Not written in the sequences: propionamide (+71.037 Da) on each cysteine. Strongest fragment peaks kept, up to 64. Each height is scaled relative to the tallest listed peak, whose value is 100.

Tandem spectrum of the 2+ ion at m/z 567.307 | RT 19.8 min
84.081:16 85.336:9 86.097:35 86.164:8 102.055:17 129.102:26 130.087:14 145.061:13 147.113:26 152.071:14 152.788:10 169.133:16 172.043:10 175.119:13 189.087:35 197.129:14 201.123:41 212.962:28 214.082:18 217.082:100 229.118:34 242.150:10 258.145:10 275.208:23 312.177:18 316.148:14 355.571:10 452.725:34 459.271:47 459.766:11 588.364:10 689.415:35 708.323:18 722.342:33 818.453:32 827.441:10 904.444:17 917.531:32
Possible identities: {"SEVETAIEKK": 0.99}
Molecular formula: C48H84N12O19
Theoretical neutral mass: 1132.5976 Da
Share of listed intensity explained: 63%
Backbone bonds with an ion: 6 of 9
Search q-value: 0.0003
Protein: Two pore channel 3 (TPC3, C4IXV8)
Protein positions: 665-674
Species: Bos taurus
Neutral mass: 1132.599 Da
Residues whose order the peaks leave open: S1-E2, A6-E8
Labelled peaks: 147.113 (y1), 275.208 (y2), 588.364 (y5), 689.415 (y6), 818.453 (y7), 917.531 (y8), 459.271 (y8 2+), 217.082 (b2), 316.148 (b3), 129.102 (y1-H2O), 130.087 (y1-NH3), 189.087 (a2), 201.123 (EV-CO internal), 229.118 (EV internal), 258.145 (EK internal), 84.081 (Imm-K-NH3), 86.097 (Imm-L/I), 102.055 (Imm-E)

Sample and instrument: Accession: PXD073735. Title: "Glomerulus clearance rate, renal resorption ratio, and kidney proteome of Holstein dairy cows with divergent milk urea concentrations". In terms of species, the sample is from Bos taurus. Experimental condition: strain: German Holstein; material: kidney cortex and medulla; medium: total mixed ration, 15% crude protein. Cleaved with trypsin. The peptides were measured on Q Exactive HF.